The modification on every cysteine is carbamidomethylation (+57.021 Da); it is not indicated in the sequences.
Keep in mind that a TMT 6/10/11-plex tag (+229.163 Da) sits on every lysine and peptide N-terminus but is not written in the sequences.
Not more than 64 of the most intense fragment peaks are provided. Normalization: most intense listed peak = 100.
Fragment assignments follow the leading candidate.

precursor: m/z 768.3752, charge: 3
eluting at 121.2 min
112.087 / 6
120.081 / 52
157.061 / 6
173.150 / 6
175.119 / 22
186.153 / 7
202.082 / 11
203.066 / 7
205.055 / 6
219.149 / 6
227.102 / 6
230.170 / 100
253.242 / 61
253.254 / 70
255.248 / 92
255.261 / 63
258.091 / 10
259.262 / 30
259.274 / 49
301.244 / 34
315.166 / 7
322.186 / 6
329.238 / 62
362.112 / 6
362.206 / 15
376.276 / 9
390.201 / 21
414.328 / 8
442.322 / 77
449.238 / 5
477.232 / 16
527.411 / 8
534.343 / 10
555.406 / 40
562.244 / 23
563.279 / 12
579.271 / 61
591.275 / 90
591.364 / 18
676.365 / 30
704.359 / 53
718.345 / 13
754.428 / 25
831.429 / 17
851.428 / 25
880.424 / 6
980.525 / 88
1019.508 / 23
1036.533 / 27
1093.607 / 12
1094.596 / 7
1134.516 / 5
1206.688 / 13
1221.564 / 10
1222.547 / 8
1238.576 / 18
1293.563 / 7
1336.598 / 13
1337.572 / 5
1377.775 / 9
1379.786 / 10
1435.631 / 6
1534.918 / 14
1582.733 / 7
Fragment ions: y(1) +R = 175.119 | y(2) +F = 322.186 | y(4) +PC = 579.271 | y(8) = 1036.533 | b(1) +C = 390.201 | b(2) +S = 477.232 | b(3) +N = 591.275 | b(4) +L = 704.359 | b(5) +F = 851.428 | y(4)-17 = 562.244 | y(5)-17 = 718.345 | y(6)-17 = 831.429 | y(8)-17 = 1019.508 | y(10)-17 = 1221.564 | y(13)-17 = 1582.733 | b(10)-18 = 1336.598 | a(1) = 362.206 | a(2) = 449.238 | a(3) = 563.279 | a(4) = 676.365 | internal-SNL = 315.166 | imm R-17 = 112.087 | imm F = 120.081 | cleaved tag = 230.170
Top hit: CSNLFVDSDSTLRPCFR (confident, 99%)
Molecular formula: C95[13C]4H156N27[15N]O31S2 | Calculated monoisotopic mass: 2302.1037 Da | Backbone bonds with an ion: 9 of 16 | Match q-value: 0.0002 | Precursor neutral mass: 2302.104 Da

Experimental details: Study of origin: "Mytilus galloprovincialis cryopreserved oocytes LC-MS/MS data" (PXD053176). Source species: Mytilus galloprovincialis. The peptides come from proteins digested with trypsin. MS instrument: LTQ Orbitrap Elite.